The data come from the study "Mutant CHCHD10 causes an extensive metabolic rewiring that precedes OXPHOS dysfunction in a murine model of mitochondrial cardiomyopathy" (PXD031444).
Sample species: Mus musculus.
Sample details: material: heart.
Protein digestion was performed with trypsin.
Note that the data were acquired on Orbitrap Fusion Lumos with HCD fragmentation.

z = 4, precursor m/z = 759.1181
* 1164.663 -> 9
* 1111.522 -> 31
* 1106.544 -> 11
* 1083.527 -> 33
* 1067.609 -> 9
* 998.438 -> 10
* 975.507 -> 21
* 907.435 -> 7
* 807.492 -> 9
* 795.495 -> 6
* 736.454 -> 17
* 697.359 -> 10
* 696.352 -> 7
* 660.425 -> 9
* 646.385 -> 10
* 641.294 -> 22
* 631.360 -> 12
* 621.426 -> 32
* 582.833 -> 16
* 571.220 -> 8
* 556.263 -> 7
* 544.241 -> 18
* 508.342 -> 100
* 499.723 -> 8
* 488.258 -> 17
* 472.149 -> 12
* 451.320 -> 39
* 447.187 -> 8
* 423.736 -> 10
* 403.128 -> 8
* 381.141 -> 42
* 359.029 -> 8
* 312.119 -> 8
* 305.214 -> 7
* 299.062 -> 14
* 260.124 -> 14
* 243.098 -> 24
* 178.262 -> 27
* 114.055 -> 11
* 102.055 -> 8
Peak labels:
  451.320 y1 +K(+304.21)
  508.342 y2 +G
  621.426 y3 +L
  736.454 y4 +D
  807.492 y5 +A
  1067.609 y7 +PY
  1164.663 y8 +P
  582.833 y8 2+
  631.360 y9 2+ +P
  114.055 b1 +(+42.01)-A
  243.098 b2 +E
  403.128 b3 +C(+57.02)
  447.187 int(PYAD)
  544.241 int(PPYAD)
  641.294 int(PPPYAD)
  102.055 imm(E)
  305.214 whole tag
Proposed peptide: (+42.01)-AEC(+57.02)C(+57.02)VPVC(+57.02)PRPMC(+57.02)IPPPYADLGK(+304.21)
How sure: 0.99
Alternative assignments: none close
Modified residues: acetylation on the N-terminus, carbamidomethylation on C3, carbamidomethylation on C4, carbamidomethylation on C8, carbamidomethylation on C13 and a TMTpro tag on K23 | Precursor mass error: +1.9 ppm | Source protein: Non-selective voltage-gated ion channel VDAC2 (Vdac2, Q60930) | Protein positions: 2-24 | Protein's organism: Mus musculus